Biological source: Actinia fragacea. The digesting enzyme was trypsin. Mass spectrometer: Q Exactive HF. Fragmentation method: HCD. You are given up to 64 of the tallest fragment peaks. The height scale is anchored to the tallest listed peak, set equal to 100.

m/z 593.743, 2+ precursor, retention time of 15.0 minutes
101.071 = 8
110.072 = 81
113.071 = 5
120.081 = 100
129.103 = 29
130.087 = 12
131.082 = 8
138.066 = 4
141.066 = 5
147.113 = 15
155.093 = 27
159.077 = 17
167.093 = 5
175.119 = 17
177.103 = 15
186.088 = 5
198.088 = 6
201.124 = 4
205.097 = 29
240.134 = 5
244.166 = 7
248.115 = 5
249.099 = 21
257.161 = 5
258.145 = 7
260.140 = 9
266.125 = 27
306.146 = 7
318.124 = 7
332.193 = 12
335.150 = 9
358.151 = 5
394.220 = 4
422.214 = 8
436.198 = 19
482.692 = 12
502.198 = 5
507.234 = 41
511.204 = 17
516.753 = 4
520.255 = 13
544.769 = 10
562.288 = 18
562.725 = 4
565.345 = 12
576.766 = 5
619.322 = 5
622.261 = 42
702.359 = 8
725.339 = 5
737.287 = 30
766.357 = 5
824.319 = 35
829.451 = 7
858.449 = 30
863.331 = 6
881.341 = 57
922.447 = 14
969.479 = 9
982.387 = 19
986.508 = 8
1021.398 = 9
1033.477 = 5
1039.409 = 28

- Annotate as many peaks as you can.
  175.12: y1; 335.15: y2; 436.20: y3; 507.23: y4; 622.26: y5; 737.29: y6; 824.32: y7; 881.34: y8; 982.39: y9; 1039.41: y10; 205.10: b2; 306.15: b3; 318.12: y2-NH3; 863.33: y8-H2O; 482.69: y9-H2O^2+; 1021.40: y10-H2O; 511.20: y10-H2O^2+; 177.10: a2; 131.08: int GT-CO; 141.07: int GT-H2O; 159.08: int GT; 120.08: imm F

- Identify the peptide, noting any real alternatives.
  {"FGTGSDDATC(cam)R": "near certain, 99%"}

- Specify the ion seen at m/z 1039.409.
  Peak at m/z 1039.409, assigned y10: the last 10 residues (GTGSDDATCR), charge 1+.